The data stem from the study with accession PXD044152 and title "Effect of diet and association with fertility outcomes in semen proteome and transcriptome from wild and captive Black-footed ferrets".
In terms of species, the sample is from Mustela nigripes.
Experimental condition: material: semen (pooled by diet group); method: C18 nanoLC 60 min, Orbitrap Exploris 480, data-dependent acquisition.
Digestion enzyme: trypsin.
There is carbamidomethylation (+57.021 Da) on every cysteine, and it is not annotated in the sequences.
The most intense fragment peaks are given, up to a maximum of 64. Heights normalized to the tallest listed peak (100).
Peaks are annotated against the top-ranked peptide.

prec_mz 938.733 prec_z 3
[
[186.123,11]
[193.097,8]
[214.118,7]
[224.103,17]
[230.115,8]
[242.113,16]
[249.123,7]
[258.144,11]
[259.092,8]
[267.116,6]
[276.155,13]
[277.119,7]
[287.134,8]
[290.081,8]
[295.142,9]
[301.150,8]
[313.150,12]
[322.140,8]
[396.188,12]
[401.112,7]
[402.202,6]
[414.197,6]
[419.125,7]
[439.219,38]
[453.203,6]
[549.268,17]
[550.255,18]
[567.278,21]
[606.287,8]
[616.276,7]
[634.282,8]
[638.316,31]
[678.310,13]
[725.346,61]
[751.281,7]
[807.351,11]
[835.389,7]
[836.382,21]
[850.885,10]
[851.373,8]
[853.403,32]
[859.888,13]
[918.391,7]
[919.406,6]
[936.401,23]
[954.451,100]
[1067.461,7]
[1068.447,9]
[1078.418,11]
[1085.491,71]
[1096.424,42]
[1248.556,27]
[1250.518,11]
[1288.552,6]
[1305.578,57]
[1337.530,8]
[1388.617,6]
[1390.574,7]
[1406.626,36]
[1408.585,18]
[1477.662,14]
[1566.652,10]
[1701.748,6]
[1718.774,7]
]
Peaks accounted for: 276.155 is y2 +EK, 439.219 is y3 +Y, 567.278 is y4 +Q, 638.316 is y5 +A, 725.346 is y6 +S, 853.403 is y7 +Q, 954.451 is y8 +T, 1085.491 is y9 +M, 1248.556 is y10 +Y, 1305.578 is y11 +G, 1406.626 is y12 +T, 1477.662 is y13 +A, 1718.774 is y16 +PGS, 859.888 is y16^2, 186.123 is b2 +GK, 301.150 is b3 +D, 402.202 is b4 +T, 549.268 is b5 +F, 678.310 is b6 +E, 807.351 is b7 +E, 936.401 is b8 +E, 1096.424 is b9 +C, 1337.530 is b12 +PGS, 258.144 is y2-18, 550.255 is y4-17, 835.389 is y7-18, 836.382 is y7-17, 1288.552 is y11-17, 1388.617 is y12-18, 1701.748 is y16-17, 850.885 is y16-18^2, 851.373 is y16-17^2, 918.391 is b8-18, 1078.418 is b9-18, 224.103 is int PGS-18, 230.115 is int TQ, 242.113 is int PGS, 249.123 is int TF, 259.092 is int EE, 277.119 is int FE, 287.134 is int QSA, 290.081 is int EC, 313.150 is int PGSA, 322.140 is int TGY, 401.112 is int EEC-18, 414.197 is int PGSAT, 419.125 is int EEC
Putative peptide: GKDTFEEECPGSATGYMTQSAQYEK (0.99)
Chemical formula: C118H176N30O46S2; From protein: A-kinase anchor protein 4 (AKAP4, A0A8U0MUB6)